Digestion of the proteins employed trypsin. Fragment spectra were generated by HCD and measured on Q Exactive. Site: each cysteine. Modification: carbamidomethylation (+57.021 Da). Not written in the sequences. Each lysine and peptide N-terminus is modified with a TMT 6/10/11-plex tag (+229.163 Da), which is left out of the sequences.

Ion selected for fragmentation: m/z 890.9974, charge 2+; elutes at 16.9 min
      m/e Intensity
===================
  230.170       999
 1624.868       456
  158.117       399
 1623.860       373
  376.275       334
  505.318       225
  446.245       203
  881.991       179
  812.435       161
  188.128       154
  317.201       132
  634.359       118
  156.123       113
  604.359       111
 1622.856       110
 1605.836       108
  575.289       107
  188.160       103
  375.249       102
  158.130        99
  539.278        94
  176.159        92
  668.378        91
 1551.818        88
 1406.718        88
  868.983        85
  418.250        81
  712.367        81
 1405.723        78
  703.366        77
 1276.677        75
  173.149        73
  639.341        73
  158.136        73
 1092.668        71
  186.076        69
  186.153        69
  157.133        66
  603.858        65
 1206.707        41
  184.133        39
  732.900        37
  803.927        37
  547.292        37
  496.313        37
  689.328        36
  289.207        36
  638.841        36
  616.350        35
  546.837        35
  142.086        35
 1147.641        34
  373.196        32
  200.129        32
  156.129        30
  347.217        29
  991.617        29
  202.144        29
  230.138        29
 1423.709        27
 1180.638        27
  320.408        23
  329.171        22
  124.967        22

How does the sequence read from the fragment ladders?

The precursor ion at m/z 890.9974 carries charge 2+, so its neutral mass is 1779.980 Da.

From a start of water plus a proton (19.018), the y ions read from the C-terminal end:
y1 376.275: +357.257 = K(+229.16)
y2 505.318: +129.043 = E
y3 634.359: +129.041 = E
y4 991.617: +357.258 = K(+229.16)
y5 1092.668: +101.051 = T
y6 1206.707: +114.039 = N
MH+ minus the last y ion: 574.28 = an unresolved gap

b ladder as read from the N-terminus, with a proton (1.007) as the base:
b1 317.201: +316.194 = S with the terminal +229.16
b2 446.245: +129.044 = E
b3 575.289: +129.044 = E
b4 689.328: +114.039 = N
b6 1147.641: +458.313 = a gap that may be K(+229.16) + T (this step gives no order)
b7 1276.677: +129.036 = E
b8 1405.723: +129.046 = E
Spacing between the final b ion and MH+ minus water: 357.25 = K(+229.16)

Matched peptide: SEENTKEEK. Calculated mass: 1779.982 Da.

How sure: 0.99
Explained peaks: 376.275 [y1 +K], 505.318 [y2 +E], 634.359 [y3 +E], 991.617 [y4 +K], 496.313 [y4++], 1092.668 [y5 +T], 546.837 [y5++], 1206.707 [y6 +N], 603.858 [y6++], 668.378 [y7++ +E], 732.900 [y8++ +E], 317.201 [b1 +S], 446.245 [b2 +E], 575.289 [b3 +E], 689.328 [b4 +N], 1147.641 [b6 +TK], 1276.677 [b7 +E], 638.841 [b7++], 1405.723 [b8 +E], 703.366 [b8++], 616.350 [y3-H2O], 289.207 [a1], 418.250 [a2], 547.292 [a3], 881.991 [p-H2O++], 230.170 [tag ion], 1406.718 [b8 M+1]